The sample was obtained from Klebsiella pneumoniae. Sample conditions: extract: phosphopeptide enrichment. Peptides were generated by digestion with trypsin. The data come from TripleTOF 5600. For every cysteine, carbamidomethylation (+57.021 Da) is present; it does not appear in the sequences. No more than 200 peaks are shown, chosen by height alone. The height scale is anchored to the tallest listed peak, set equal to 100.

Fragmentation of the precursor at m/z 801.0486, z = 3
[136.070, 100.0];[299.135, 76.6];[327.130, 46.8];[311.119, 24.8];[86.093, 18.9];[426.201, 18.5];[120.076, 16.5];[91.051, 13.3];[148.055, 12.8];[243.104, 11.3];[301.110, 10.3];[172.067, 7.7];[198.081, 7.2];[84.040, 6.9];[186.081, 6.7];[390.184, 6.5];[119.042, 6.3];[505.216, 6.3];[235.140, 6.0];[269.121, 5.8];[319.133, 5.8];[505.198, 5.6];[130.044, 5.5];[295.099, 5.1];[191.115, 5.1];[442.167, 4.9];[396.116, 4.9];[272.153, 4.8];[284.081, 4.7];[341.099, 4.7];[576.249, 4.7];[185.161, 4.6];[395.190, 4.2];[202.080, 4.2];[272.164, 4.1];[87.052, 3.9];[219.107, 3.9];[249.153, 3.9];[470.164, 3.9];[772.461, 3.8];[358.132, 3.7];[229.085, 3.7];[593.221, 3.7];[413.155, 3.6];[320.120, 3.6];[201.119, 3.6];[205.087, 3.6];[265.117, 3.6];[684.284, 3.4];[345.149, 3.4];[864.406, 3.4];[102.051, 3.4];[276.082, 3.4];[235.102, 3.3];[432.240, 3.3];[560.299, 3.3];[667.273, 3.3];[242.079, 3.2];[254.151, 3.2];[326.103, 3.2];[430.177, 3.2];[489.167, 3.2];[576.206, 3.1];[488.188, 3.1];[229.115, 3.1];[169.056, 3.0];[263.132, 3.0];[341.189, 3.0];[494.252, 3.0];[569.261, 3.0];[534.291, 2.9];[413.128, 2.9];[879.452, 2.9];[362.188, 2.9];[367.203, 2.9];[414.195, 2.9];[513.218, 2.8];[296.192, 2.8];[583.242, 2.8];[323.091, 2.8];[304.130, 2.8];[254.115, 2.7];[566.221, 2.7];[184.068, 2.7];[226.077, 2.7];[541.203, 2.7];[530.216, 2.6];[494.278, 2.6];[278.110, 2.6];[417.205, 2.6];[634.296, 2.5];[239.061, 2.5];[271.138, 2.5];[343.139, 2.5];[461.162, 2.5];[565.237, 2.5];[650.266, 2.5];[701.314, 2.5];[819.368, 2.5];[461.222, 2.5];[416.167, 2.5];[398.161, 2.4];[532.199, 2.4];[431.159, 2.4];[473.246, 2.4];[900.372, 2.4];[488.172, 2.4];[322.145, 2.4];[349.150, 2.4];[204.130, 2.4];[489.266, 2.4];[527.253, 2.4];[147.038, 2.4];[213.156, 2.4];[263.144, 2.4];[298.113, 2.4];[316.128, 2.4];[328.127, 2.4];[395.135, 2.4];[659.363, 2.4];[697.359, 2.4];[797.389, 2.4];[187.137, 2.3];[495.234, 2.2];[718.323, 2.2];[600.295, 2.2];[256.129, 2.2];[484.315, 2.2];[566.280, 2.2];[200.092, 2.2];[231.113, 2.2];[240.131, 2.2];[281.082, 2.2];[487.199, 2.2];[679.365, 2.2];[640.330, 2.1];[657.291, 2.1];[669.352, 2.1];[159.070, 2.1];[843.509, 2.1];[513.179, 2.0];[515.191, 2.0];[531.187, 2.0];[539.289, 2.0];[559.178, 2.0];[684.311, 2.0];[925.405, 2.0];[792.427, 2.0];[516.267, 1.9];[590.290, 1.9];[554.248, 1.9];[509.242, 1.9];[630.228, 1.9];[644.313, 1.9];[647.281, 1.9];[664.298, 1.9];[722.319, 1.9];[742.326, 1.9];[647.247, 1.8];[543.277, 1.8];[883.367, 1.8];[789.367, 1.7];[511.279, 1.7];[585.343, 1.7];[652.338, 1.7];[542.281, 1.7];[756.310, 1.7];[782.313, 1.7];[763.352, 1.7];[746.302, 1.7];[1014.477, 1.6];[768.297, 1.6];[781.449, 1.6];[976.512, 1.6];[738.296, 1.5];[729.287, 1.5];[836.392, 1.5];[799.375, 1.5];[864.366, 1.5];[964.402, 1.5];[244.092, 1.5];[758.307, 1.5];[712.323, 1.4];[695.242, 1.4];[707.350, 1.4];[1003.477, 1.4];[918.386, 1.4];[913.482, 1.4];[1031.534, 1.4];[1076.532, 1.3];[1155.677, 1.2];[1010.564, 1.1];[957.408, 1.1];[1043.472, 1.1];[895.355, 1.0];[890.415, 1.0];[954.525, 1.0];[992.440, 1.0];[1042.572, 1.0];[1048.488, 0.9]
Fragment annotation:
y2: 311.12
b2: 327.13
b3: 426.20
b4: 539.29
b5: 640.33
b6: 697.36
b7-H2O: 792.43
b8-H2O: 879.45
a2: 299.14
int(SNN-H2O): 298.11
int(SNN): 316.13
int(NNN): 343.14
int(NYA): 349.15
Leading candidate: YYVITGLSNNNYAFGNADIYE (60%)